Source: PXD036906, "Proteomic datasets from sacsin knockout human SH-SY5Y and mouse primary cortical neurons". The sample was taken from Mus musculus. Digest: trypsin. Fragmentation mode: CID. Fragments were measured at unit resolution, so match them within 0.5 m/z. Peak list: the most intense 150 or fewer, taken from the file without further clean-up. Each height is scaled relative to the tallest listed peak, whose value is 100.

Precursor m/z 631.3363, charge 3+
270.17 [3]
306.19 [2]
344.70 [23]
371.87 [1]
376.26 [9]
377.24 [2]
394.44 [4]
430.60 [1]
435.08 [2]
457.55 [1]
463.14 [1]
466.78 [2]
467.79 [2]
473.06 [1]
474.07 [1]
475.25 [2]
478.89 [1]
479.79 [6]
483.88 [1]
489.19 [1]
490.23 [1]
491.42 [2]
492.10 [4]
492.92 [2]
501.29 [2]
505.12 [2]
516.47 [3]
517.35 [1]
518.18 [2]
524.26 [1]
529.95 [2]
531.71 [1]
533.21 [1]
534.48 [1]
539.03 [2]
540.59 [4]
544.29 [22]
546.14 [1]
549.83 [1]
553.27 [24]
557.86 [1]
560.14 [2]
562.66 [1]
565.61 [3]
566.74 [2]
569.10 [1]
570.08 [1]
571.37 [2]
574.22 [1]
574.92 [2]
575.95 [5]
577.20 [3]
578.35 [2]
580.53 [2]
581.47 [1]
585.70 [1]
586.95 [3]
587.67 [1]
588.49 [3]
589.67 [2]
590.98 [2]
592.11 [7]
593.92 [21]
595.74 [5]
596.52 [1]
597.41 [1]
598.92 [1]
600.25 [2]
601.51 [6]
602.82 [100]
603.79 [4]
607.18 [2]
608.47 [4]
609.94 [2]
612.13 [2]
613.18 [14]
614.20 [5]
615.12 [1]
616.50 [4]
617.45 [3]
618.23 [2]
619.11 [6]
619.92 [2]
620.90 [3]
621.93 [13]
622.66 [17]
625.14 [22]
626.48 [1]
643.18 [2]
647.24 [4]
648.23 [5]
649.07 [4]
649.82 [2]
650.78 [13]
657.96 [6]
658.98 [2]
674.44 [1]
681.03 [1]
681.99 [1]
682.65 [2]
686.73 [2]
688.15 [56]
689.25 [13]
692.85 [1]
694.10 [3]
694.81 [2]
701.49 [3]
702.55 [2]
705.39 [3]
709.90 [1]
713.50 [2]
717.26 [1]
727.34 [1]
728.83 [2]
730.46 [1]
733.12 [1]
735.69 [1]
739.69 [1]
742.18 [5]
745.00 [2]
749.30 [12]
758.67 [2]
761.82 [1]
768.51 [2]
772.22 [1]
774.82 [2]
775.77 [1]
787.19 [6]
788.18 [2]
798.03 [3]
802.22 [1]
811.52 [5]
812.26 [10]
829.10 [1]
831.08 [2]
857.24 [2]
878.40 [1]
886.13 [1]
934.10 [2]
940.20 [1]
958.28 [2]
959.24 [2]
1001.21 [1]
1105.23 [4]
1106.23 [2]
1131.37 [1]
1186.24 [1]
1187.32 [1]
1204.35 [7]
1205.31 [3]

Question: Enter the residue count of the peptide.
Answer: Peptide length = 14 residues.

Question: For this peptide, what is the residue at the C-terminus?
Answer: R, arginine.

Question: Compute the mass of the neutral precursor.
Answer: It is 1890.987 Da, since (m/z − 1.00728) × 3 gives that value.

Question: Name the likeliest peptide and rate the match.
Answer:
#1 (+229.16)-LWNVDTFVPVGEMR (99%)

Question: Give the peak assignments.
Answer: y4 = 492.10, y6 = 688.15, y6^2 = 344.70, y7 = 787.19, y9^2 = 518.18, b4 = 742.18, b7^2 = 553.27, b8 = 1204.35, b8^2 = 602.82, b7-18^2 = 544.29, b8-18^2 = 593.92, y6+i = 689.25, y7+i = 788.18, b8+i = 1205.31

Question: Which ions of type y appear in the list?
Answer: y4, y6, y7 and y9.

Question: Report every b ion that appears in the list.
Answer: b4, b7 and b8.

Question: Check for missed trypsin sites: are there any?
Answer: Zero.

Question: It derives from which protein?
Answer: Kinesin-like protein KIF21A (Kif21a, Q9QXL2), residues 1608 to 1621.